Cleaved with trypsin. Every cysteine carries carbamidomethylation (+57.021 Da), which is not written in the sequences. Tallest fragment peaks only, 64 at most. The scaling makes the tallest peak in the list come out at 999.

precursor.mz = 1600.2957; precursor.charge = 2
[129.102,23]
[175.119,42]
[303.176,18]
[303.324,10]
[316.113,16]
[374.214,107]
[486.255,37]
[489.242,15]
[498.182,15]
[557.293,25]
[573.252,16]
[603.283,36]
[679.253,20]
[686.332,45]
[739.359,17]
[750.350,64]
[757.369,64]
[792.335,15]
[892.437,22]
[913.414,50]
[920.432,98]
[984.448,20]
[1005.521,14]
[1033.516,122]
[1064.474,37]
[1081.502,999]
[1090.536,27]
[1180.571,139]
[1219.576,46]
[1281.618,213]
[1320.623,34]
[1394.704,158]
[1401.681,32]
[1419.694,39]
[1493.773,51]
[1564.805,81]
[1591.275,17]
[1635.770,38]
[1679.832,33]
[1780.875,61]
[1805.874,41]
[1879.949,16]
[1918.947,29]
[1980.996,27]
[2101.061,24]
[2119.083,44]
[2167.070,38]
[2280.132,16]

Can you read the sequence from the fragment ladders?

The precursor's neutral mass is 3198.577 Da, given m/z 1600.2957 and charge 2+.

y ladder as read from the C-terminus, with water plus a proton (19.018) as the base:
y1 175.119: +156.101 = R
y2 303.176: +128.057 = Q
y3 374.214: +71.038 = A
y4 489.242: +115.028 = D
y5 603.283: +114.041 = N
y6 750.350: +147.067 = F
y7 913.414: +163.064 = Y
y8 984.448: +71.034 = A
y9 1081.502: +97.054 = P
y10 1180.571: +99.069 = V
y11 1281.618: +101.047 = T
y12 1394.704: +113.086 = L/I
y13 1493.773: +99.069 = V
y14 1564.805: +71.032 = A
y15 1679.832: +115.027 = D
y16 1780.875: +101.043 = T
y17 1879.949: +99.074 = V
y18 1980.996: +101.047 = T
y? 2167.070: +186.074 = a gap that could be W, or A + D, or E + G
Difference between MH+ and the last y ion: 1032.51 = an open gap

Series: b; read from: N-terminus; start: a proton (1.007):
b? 486.255: +485.248 = an open gap
b? 557.293: +71.038 = A
b? 686.332: +129.039 = E
b? 757.369: +71.037 = A
b? 920.432: +163.063 = Y
b? 1033.516: +113.084 = L/I
b? 1090.536: +57.020 = G
b? 1219.576: +129.040 = E
b? 1320.623: +101.047 = T
b? 1419.694: +99.071 = V
b? 1635.770: +216.076 = a gap that could be D + T, or E + S
b? 1805.874: +170.104 = a gap that could be A + V, or G + L/I
b? 1918.947: +113.073 = L/I

Putting the steps together: <gap 485.248>AEAYLGETVTDAVLTVPAYFNDAQR. This is not a full sequence. Read L as L or I.

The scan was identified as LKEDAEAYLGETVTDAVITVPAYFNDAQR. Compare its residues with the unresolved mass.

LKED accounts for the 485.248 gap (calc. 485.249).
The peptide's calculated mass is 3198.572 Da.

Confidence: confident
Assignments:
ion	m/z
y9	1081.502
y11	1281.618
y12	1394.704
y10	1180.571
b9	1033.516
y3	374.214
b8	920.432
y14	1564.805
b7	757.369
y6	750.350
y16	1780.875
y13	1493.773
y7	913.414
b11	1219.576
b6	686.332
b20	2119.083
y1	175.119
b17	1805.874
b13	1419.694
b15	1635.770
y20	2167.070
b4	486.255
y9-17	1064.474
y5	603.283
b12	1320.623
y15	1679.832
b13-18	1401.681
b18	1918.947
y18	1980.996
b10	1090.536
b5	557.293
b20-18	2101.061
a8	892.437
y8	984.448
y2	303.176
precursor-18(2+)	1591.275
b7-18	739.359
int. EDA	316.113
y21	2280.132
y17	1879.949
y4	489.242
a9	1005.521